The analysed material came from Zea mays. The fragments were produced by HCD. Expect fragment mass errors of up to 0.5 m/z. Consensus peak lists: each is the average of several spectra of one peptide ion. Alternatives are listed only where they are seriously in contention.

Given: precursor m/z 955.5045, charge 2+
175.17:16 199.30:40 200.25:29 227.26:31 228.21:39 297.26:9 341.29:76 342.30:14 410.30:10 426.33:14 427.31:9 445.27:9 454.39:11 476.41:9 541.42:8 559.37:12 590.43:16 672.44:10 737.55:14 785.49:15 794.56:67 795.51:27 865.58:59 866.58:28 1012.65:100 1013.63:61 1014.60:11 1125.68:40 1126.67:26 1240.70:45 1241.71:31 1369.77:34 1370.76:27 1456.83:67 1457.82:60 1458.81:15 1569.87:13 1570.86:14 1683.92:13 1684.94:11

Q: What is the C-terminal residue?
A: Arginine (R)

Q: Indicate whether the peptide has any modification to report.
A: The answer is no.

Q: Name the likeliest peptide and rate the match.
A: IINLSEDIFAGFNSTLR
Probability: 99%
Lower-ranked matches: nothing close

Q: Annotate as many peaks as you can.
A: 175.17 (y1), 199.30 (a2), 227.26 (b2), 341.29 (b3), 426.33 (a4), 454.39 (b4), 476.41 (y4), 541.42 (b5), 590.43 (y5), 737.55 (y6), 785.49 (b7), 794.56 (y7), 795.51 (y7 isotope), 865.58 (y8), 866.58 (y8 isotope), 1012.65 (y9), 1013.63 (y9 isotope), 1125.68 (y10), 1126.67 (y10 isotope), 1240.70 (y11), 1241.71 (y11 isotope), 1369.77 (y12), 1370.76 (y12 isotope), 1456.83 (y13), 1457.82 (y13 isotope), 1569.87 (y14), 1570.86 (y14 isotope), 1683.92 (y15), 1684.94 (y15 isotope)

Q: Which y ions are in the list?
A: y1, y4, y5, y6, y7, y8, y9, y10, y11, y12, y13, y14 and y15.

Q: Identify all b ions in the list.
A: b2, b3, b4, b5 and b7.

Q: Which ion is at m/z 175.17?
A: At m/z 175.17: y1, corresponding to the last residue (R), charge 1+.

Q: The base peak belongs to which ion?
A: m/z 1012.65 = y9; the last 9 residues (FAGFNSTLR), charge 1+.